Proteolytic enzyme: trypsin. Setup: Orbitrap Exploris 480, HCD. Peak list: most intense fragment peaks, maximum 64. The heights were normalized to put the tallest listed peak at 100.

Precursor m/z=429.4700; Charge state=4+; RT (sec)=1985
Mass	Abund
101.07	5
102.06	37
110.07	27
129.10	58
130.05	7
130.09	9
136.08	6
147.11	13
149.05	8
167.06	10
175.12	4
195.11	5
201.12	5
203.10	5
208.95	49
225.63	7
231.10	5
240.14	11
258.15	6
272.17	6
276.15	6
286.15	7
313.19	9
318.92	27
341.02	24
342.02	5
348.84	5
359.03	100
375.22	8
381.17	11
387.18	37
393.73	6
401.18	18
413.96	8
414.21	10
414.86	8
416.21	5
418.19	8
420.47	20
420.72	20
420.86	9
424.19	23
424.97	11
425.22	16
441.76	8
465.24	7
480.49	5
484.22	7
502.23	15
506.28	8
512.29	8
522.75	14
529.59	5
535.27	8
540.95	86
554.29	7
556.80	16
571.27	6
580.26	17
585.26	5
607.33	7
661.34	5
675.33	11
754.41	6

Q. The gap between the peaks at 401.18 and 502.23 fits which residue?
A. The separation is 101.05, consistent with threonine (T) at residue mass 101.05.

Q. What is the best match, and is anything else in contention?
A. REN[Deamidated]TTTEKEIHVEK
Probability correct: 99%

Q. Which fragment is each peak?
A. y1-H2O (129.10), imm. E (102.06), imm. H (110.07), b3 (401.18), y9++ (556.80), precursor-NH3++++ (425.22), b4 (502.23), y1 (147.11), precursor-H2O++++ (424.97), y5++ (313.19), y1-NH3 (130.09), y4 (512.29), y3 (375.22), y7++ (441.76), y8++ (506.28), y10++ (607.33), b2 (286.15), b4-H2O (484.22), y2-H2O (258.15), y2 (276.15), y6 (754.41), b5-H2O (585.26)

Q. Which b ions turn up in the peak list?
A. b2, b3 and b4.

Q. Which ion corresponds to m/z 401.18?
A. You are looking at b3 at m/z 401.18, which corresponds to the first 3 residues (REN), charge 1+.